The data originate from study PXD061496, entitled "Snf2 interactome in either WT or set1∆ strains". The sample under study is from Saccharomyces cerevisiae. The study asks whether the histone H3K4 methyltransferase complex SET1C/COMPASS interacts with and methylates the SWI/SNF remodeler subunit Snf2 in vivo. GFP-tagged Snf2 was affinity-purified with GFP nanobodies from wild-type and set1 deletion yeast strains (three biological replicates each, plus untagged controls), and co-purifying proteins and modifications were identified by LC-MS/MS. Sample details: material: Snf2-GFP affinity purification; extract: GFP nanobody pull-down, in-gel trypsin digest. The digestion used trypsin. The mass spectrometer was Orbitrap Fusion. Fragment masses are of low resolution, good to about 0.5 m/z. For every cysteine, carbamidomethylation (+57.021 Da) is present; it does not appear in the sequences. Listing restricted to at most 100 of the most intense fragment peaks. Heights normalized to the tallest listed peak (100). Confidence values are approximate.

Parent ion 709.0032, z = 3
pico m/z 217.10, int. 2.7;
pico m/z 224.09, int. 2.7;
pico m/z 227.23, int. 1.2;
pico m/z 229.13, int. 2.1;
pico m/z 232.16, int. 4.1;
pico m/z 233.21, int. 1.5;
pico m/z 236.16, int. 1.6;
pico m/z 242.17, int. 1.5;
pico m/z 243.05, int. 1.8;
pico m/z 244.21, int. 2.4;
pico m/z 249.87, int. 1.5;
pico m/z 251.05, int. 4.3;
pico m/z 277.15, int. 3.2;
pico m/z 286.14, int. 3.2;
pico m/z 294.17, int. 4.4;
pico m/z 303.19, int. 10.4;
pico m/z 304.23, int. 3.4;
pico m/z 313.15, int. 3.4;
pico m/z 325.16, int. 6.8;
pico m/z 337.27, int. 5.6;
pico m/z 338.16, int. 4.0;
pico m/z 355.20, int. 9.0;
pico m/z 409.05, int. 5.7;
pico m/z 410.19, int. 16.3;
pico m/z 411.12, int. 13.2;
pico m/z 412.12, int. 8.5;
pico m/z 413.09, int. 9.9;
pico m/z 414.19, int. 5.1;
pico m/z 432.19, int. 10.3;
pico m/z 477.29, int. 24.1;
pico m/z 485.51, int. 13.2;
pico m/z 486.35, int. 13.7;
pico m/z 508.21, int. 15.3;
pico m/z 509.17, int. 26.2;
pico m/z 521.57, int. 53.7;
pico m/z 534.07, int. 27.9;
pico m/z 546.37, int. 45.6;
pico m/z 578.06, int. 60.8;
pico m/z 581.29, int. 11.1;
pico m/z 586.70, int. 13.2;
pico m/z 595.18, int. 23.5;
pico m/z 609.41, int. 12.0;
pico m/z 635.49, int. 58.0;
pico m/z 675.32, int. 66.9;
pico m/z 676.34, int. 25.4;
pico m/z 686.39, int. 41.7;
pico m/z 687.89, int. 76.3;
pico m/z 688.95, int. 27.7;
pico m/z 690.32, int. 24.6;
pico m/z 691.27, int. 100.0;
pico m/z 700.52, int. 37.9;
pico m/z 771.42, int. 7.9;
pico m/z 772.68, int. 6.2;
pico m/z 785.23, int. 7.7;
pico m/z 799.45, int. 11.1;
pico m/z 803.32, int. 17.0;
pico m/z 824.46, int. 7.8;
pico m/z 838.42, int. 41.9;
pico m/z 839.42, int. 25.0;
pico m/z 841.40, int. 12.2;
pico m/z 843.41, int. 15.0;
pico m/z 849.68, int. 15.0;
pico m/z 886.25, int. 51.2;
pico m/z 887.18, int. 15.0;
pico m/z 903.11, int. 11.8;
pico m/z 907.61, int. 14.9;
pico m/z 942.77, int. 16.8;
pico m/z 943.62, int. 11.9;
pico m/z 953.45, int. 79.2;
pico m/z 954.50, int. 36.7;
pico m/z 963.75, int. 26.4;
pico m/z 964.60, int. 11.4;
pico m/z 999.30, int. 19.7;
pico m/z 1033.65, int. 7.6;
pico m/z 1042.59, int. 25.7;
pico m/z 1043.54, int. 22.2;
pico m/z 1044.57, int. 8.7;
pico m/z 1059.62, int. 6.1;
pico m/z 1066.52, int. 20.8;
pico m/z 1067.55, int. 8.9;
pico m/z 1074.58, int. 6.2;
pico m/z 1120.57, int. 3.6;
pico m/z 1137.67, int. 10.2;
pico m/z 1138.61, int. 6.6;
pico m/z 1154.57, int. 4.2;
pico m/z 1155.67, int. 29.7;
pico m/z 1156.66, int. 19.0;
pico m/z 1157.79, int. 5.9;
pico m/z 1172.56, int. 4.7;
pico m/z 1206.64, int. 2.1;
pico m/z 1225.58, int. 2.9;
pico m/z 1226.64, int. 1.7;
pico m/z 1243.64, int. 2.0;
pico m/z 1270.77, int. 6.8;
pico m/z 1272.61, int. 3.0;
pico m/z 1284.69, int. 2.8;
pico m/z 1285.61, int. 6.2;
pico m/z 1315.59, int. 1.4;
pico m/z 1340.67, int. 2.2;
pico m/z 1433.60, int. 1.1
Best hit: QALDLYHFALN(deam)YENEAGR
Conf.: 98%
Modifications: deamidation on N11; Monoisotopic mass: 2123.9912 Da; Precursor mass error: -1.6 ppm; Matched intensity: 50%; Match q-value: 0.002; Protein match: Transcription regulatory protein SNF2 (SNF2, P22082); Taxon: Saccharomyces cerevisiae
Annotation: 953.45 = y(8), 675.32 = y(6), 578.06 = b(10)-H2O 2+, 635.49 = b(11)-H2O 2+, 521.57 = b(9)-H2O 2+, 546.37 = y(5), 838.42 = y(7), 686.39 = b(6)-H2O, 954.50 = y(8) 13C, 534.07 = y(9) 2+, 963.75 = y(16) 2+, 676.34 = y(6) 13C, 839.42 = y(7) 13C, 477.29 = y(8) 2+, 1066.52 = y(9), 999.30 = y(17) 2+, 410.19 = b(4)-H2O, 849.68 = y(14) 2+, 586.70 = b(10) 2+, 841.40 = b(7), 903.11 = b(15)-H2O 2+, 303.19 = y(3), 432.19 = y(4), 1137.67 = y(10), 1067.55 = y(9) 13C, 824.46 = b(7)-NH3, 1138.61 = y(10) 13C, 1059.62 = b(9), 1172.56 = b(10), 1154.57 = b(10)-H2O, 232.16 = y(2), 1120.57 = y(10)-NH3, 313.15 = b(3), 286.14 = y(3)-NH3, 1284.69 = y(11)